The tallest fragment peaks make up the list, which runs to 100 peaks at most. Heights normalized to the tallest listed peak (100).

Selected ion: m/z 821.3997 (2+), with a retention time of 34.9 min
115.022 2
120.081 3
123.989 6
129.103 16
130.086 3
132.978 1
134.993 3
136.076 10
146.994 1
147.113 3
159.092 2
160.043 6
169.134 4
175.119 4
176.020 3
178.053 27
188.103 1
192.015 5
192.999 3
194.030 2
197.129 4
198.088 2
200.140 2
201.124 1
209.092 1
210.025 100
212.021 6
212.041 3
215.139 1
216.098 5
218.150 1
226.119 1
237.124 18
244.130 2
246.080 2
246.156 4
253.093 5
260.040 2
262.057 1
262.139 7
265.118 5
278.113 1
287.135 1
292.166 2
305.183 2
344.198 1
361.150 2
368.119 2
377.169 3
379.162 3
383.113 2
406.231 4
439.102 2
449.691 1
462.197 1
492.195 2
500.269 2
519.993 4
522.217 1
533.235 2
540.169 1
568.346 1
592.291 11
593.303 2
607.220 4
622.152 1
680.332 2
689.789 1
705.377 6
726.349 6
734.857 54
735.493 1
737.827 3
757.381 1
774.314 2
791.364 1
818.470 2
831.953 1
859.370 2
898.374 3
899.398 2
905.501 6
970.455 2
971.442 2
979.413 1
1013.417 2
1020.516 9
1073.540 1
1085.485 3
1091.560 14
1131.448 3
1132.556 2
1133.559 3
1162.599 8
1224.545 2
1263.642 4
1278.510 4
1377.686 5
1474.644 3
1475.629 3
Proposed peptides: {"TYNTAADSLLGETSAK": "99%"}
Modified residues: none
Formula: C69H112N18O28
Monoisotopic mass: 1640.7893 Da
Precursor mass error: -2.7 ppm
Matched intensity: 29%
Bond coverage: 13 of 15
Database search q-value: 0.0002
Species: Arabidopsis thaliana
Labelled peaks: a2 237.124, y1-H2O 129.103, y11 1091.560, y6 592.291, imm Y 136.076, y10 1020.516, y12 1162.599, y7 705.377, y9 905.501, b2 265.118, y14 1377.686, y4 406.231, y13 1263.642, y1 147.113, b3 379.162, y1-NH3 130.086, b3-H2O 361.150, b5-H2O 533.235, int TAA 244.130, y3 305.183, y8 818.470, y2-H2O 200.140, y2 218.150, y2-NH3 201.124, int TAA-H2O 226.119, b4-H2O 462.197, int NTA 287.135, y11-H2O 1073.540

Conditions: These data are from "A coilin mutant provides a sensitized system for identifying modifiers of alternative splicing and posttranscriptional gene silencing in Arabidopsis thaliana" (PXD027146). The biological material was derived from Arabidopsis thaliana. Sample conditions: strain: Col-0; material: seedlings; time: 2 weeks old. Proteolysis: trypsin. The measurements used Q Exactive as the mass spectrometer and HCD for fragmentation.